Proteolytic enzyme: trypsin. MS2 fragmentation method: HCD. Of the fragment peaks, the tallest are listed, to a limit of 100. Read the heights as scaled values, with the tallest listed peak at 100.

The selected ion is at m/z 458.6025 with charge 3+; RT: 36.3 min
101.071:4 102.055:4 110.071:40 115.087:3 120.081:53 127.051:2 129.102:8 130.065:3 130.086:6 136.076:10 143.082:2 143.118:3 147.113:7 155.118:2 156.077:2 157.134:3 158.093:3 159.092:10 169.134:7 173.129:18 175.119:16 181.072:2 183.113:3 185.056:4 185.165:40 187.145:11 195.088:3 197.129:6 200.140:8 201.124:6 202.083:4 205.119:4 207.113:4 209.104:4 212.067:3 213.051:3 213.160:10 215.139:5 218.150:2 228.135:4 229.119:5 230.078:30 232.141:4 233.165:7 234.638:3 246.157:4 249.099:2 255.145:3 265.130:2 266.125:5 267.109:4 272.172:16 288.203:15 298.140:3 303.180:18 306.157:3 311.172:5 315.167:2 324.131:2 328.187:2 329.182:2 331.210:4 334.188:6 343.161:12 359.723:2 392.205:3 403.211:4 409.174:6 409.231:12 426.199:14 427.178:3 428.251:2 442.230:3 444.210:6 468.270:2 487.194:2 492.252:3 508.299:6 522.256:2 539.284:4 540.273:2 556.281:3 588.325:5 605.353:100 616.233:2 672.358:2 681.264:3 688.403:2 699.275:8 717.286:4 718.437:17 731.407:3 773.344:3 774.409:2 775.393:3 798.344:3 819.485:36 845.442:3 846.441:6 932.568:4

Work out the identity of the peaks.
ion	m/z
imm H	110.071
y1-NH3	158.093
internal PV-CO	169.134
y1	175.119
a2	185.165
internal IT-CO	187.145
internal PV	197.129
internal NI-CO	200.140
internal LD-CO	201.124
internal DN-CO	202.083
y3++	205.119
b2	213.160
internal IT	215.139
internal NI	228.135
internal LD	229.119
internal DN	230.078
y2-NH3	255.145
y2	272.172
y5++	303.180
internal NIT-H2O	311.172
b3	328.187
internal NIT	329.182
internal PVH	334.188
internal LDN	343.161
y6++	359.723
y3-NH3	392.205
y3	409.231
b4	442.230
internal DNIT	444.210
y4	508.299
y5-NH3	588.325
y5	605.353
y6	718.437
y7	819.485
y8	932.568

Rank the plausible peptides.
- VLDNITIPVHPR (confident, 99%)

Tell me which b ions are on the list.
b2, b3 and b4.

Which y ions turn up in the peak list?
y1, y2, y3, y4, y5, y6, y7 and y8.